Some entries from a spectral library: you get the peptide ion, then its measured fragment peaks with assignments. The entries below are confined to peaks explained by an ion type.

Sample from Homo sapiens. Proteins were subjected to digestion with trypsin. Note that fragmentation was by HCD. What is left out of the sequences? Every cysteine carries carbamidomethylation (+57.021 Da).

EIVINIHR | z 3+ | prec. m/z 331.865
539.304 | 1000 [y4+]
185.164 | 472 [internal-IV-CO]
326.697 | 327 [y5++]
425.261 | 268 [y3+]
175.119 | 231 [y1+]
312.177 | 229 [y2+]
652.387 | 187 [y5+]
215.138 | 151 [a2+]
270.156 | 124 [y4++]
376.231 | 116 [y6++]
213.159 | 113 [internal-IV]
522.278 | 99 [y4-NH3+]
228.134 | 91 [internal-IN]
200.139 | 63 [internal-IN-CO]
110.071 | 46 [H immonium]
295.151 | 43 [y2-NH3+]
251.155 | 38 [y6+++]
225.124 | 36 [b2-H2O+]
318.184 | 31 [y5-NH3++]
635.365 | 26 [y5-NH3+]
158.092 | 21 [y1-NH3+]
365.192 | 11 [internal-NIH]
324.191 | 11 [b3-H2O+]
Certainty: 0.99

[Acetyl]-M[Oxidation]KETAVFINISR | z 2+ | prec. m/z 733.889
1149.624 | 1000 [y10+]
1020.580 | 895 [y9+]
724.883 | 556 [precursor-H2O++]
749.432 | 520 [y6+]
848.501 | 434 [y7+]
919.536 | 433 [y8+]
447.190 | 239 [b3+]
318.148 | 214 [b2+]
701.884 | 197 [precursor-CH4SO++]
254.150 | 195 [b2-CH4SO+]
639.367 | 183 [y11++]
602.364 | 139 [y5+]
300.135 | 136 [b2-H2O+]
619.285 | 124 [b5+]
429.186 | 113 [b3-H2O+]
171.112 | 100 [internal-AV]
489.282 | 92 [y4+]
262.151 | 89 [y2+]
601.276 | 84 [b5-H2O+]
120.081 | 76 [F immonium]
102.055 | 69 [E immonium]
555.280 | 54 [b5-CH4SO+]
245.128 | 34 [y2-NH3+]
Certainty: 0.99

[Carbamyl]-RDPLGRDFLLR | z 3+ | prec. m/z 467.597
543.824 | 1000 [y9++]
315.141 | 527 [b2+]
461.922 | 402 [precursor-NH3+++]
120.081 | 356 [F immonium]
175.119 | 285 [y1+]
613.838 | 121 [b10++]
557.292 | 86 [b9++]
819.492 | 70 [y6+]
272.136 | 58 [internal-RD]
427.218 | 57 [b7++]
535.313 | 57 [y9-NH3++]
663.382 | 56 [y5+]
859.477 | 56 [y7-NH3+]
592.332 | 54 [y10-H2O++]
548.354 | 53 [y4+]
410.249 | 51 [y6++]
112.087 | 47 [R-NH3 immonium]
383.192 | 47 [internal-DPLG]
525.277 | 45 [b4+]
412.192 | 25 [b3+]
158.092 | 25 [y1-NH3+]
605.326 | 25 [b10-NH3++]
418.214 | 24 [b7-H2O++]
369.705 | 23 [b6++]
199.180 | 22 [internal-LL-CO]
227.175 | 20 [internal-LL]
418.708 | 19 [b7-NH3++]
Certainty: 0.99

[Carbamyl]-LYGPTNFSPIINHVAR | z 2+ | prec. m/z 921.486
919.543 | 1000 [y8+]
1006.577 | 840 [y9+]
1153.644 | 341 [y10+]
843.440 | 294 [y15++]
596.326 | 243 [y5+]
761.909 | 242 [y14++]
733.399 | 230 [y13++]
834.930 | 188 [y15-NH3++]
1267.679 | 185 [y11+]
1465.778 | 160 [y13+]
709.413 | 142 [y6+]
753.898 | 98 [y14-NH3++ isotope]
136.076 | 95 [Y immonium]
753.396 | 93 [y14-NH3++]
175.119 | 86 [y1+]
912.974 | 86 [precursor-NH3++]
246.156 | 85 [y2+]
320.161 | 84 [b2+]
482.282 | 81 [y4+]
724.884 | 75 [y13-NH3++]
819.363 | 72 [b7-NH3+]
377.181 | 69 [b3+]
752.902 | 63 [y14-H2O++]
1368.741 | 63 [y12+]
Certainty: 0.99